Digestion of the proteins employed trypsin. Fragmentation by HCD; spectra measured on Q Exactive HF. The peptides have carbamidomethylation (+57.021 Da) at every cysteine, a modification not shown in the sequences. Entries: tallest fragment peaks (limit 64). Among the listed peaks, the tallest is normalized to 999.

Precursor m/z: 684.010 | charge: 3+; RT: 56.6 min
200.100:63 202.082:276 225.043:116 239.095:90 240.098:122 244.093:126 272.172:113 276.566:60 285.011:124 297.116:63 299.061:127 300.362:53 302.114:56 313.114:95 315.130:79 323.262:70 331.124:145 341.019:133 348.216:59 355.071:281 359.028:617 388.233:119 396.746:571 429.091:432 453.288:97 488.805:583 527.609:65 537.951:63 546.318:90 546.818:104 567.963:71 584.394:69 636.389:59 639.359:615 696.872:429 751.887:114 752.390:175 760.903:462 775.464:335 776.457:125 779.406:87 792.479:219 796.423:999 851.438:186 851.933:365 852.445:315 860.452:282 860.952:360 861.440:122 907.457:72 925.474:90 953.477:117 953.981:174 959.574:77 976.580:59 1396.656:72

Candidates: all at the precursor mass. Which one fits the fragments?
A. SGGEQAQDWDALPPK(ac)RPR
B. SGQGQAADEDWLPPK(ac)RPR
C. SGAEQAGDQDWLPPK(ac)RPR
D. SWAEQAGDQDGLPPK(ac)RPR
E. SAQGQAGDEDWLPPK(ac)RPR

A = SGGEQAQDWDALPPK(ac)RPR. Matching b and y ions: 15 for A, 8 for B, 7 for C, 5 for D and 6 for E.

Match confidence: 99%
Peak identities:
| m/z | ion |
|---|---|
| 202.08 | b_3 |
| 244.09 | internal-QD |
| 272.17 | y_2 |
| 302.11 | internal-DW |
| 313.11 | b_4-H2O |
| 315.13 | internal-GEQ |
| 331.12 | b_4 |
| 348.22 | y_5 2+ |
| 388.23 | y_6-NH3 2+ |
| 396.75 | y_6 2+ |
| 453.29 | y_7 2+ |
| 488.81 | y_8 2+ |
| 546.32 | y_9 2+ |
| 546.82 | y_9 2+ iso1 |
| 639.36 | y_10 2+ |
| 696.87 | y_11 2+ |
| 751.89 | y_12-H2O 2+ |
| 752.39 | y_12-NH3 2+ |
| 760.90 | y_12 2+ |
| 775.46 | y_6-NH3 |
| 792.48 | y_6 |
| 796.42 | y_13 2+ |
| 851.44 | y_14-H2O 2+ |
| 851.93 | y_14-NH3 2+ |
| 860.45 | y_14 2+ |
| 860.95 | y_14 2+ iso1 |
| 953.48 | y_16 2+ |
| 953.98 | y_16 2+ iso1 |
| 959.57 | y_8-NH3 |